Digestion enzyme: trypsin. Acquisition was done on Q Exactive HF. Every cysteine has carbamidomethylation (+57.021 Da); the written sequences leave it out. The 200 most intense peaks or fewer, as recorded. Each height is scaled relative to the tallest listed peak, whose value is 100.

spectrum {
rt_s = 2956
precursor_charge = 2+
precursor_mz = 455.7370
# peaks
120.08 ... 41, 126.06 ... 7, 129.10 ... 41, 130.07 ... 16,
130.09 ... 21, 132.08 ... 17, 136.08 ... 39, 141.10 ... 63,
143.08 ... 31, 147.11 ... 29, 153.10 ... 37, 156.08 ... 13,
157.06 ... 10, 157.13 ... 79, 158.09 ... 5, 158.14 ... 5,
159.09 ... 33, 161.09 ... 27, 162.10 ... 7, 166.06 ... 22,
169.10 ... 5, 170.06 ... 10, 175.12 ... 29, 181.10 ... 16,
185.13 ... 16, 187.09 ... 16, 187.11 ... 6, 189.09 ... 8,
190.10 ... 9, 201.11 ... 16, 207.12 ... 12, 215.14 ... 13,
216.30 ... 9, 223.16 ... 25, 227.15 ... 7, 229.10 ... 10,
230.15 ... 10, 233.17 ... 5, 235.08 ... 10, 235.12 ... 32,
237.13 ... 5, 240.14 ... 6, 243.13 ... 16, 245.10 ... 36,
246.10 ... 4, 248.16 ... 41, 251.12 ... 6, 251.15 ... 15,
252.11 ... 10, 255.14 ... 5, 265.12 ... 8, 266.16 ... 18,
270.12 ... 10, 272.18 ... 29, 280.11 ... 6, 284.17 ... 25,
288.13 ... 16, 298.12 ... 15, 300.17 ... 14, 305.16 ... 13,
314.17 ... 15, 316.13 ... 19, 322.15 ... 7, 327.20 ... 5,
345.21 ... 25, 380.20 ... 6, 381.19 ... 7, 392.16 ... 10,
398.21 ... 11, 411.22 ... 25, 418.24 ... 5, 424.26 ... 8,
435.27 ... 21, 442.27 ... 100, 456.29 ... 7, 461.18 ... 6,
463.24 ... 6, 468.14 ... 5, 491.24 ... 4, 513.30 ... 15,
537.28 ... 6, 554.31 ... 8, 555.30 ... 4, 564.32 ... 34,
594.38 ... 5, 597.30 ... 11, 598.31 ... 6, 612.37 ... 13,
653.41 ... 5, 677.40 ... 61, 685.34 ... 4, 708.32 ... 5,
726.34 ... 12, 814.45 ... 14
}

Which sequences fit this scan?
1. ALEWYTK: 99%

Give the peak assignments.
129.10 [y1-H2O] | 130.09 [y1-NH3] | 136.08 [imm Y] | 147.11 [y1] | 157.13 [a2] | 158.14 [a2 isotope] | 159.09 [imm W] | 185.13 [b2] | 230.15 [y2-H2O] | 248.16 [y2] | 314.17 [b3] | 411.22 [y3] | 597.30 [y4] | 598.31 [y4 isotope] | 726.34 [y5]
Probable co-eluting peptide: LWVAPPTK (2+), giving 300.17 [b2] | 345.21 [y3] | 442.27 [y4] | 513.30 [y5] | 612.37 [y6]